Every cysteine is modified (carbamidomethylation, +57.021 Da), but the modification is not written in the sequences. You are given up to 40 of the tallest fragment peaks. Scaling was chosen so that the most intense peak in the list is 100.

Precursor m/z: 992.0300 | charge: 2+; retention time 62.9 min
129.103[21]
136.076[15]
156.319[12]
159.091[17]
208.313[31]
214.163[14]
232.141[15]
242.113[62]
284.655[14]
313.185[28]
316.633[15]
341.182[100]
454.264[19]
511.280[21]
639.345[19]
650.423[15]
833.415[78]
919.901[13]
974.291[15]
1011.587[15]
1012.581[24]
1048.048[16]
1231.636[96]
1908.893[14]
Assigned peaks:
- 129.103: y1-H2O
- 242.113: b2
- 313.185: a3
- 341.182: b3
- 454.264: b4
- 511.280: b5
- 639.345: b7
- 833.415: y7
- 1231.636: y11
Peptide call: (ac)-QAVLGAGLPISTPCTTINK
Assignment confidence: 40%
Alternative assignments: something unlisted, probability 60%

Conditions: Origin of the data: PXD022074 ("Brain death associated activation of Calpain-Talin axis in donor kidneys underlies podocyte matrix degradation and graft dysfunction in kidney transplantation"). Source organism: Homo sapiens. Sample details: run type: fraction series; material: kidney cortex biopsy, pooled; fraction: gel slice 15. Protease: trypsin. The experiment used Q Exactive HF as its mass spectrometer.